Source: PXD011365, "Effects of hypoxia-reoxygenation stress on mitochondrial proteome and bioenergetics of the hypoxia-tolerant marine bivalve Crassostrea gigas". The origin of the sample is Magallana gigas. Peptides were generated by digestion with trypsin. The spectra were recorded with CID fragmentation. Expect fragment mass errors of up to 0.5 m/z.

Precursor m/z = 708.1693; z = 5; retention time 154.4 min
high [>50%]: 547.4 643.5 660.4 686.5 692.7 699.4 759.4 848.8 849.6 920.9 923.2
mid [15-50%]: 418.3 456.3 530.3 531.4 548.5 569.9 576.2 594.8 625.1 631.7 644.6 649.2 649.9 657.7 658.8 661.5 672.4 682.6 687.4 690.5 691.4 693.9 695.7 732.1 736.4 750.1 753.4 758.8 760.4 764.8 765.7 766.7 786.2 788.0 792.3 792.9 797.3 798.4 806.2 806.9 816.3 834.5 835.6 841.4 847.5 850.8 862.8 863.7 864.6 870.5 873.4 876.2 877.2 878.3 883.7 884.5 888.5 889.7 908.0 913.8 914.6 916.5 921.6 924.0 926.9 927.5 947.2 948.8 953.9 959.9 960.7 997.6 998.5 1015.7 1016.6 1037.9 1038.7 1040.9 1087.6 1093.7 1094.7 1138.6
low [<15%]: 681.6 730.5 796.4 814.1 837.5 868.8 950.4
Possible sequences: {"GPVKTDTVLPIHAEAPAFTEMSVEQEVLETGIK": "99%"}
PTMs: none | Share of listed intensity explained: 28% | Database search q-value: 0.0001
Assigned peaks: 418.3 [y4], 547.4 [y5], 660.4 [y6], 759.4 [y7], 888.5 [y8], 1016.6 [y9], 732.1 [y13^2], 920.9 [y16^2], 699.4 [b7], 814.1 [b16^2], 849.6 [b17^2], 923.2 [b18^2], 692.7 [b20^3], 841.4 [b24^3], 798.4 [b8 or b23^3], 548.5 [y5+i], 661.5 [y6+i], 760.4 [y7+i], 889.7 [y8+i]